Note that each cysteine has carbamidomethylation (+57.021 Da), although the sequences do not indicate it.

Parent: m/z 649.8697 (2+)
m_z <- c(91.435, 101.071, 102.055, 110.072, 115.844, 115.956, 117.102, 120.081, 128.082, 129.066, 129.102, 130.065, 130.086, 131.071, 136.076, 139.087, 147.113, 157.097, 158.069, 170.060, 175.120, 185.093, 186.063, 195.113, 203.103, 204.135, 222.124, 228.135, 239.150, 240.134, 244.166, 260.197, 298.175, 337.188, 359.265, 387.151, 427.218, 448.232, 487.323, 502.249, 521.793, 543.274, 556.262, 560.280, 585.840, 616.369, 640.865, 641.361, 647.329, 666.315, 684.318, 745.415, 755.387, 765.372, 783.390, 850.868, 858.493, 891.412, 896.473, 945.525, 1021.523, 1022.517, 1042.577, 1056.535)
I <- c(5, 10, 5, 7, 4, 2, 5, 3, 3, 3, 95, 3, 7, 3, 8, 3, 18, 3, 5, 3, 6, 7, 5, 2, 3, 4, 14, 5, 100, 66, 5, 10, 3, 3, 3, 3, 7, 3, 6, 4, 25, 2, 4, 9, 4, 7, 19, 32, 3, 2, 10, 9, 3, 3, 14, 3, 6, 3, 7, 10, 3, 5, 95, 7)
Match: QKPSLEEQVIK
Confidence: 0.99
Mods: none
Elemental formula: C57H99N15O19
Mass error: +0.5 ppm
Explained intensity: 78%
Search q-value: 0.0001
Source protein: Kinectin (Ktn1, Q61595)
Residues: 121-131
Organism: Mus musculus
Neutral mass: 1297.725 Da
Interpreted peaks: 239.150 b2-18, 129.102 y1-18, 1042.577 y9, 240.134 b2-17, 641.361 p-17(2+), 521.793 y9(2+), 640.865 p-18(2+), 147.113 y1, 945.525 y8, 101.071 a1, 684.318 internal PSLEEQ, 260.197 y2, 745.415 y6, 130.086 y1-17, 427.218 internal PSLE, 616.369 y5, 185.093 internal PS, 487.323 y4, 858.493 y7, 228.135 internal QV, 102.055 E immonium, 1022.517 b9-17, 585.840 y10(2+), 556.262 internal PSLEE, 157.097 internal PS-28, 1021.523 b9-18, 298.175 internal PSL, 337.188 b3-17, 387.151 internal EEQ, 359.265 y3

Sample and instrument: Species sampled: Mus musculus. The sample: strain: B16F10; material: cells; genotype: stable expression of TurboID-MFN2; extract: streptavidin pull-down of biotinylated proteins. The protein sample was treated with trypsin for digestion. MS2 spectra: HCD, acquired on Q Exactive.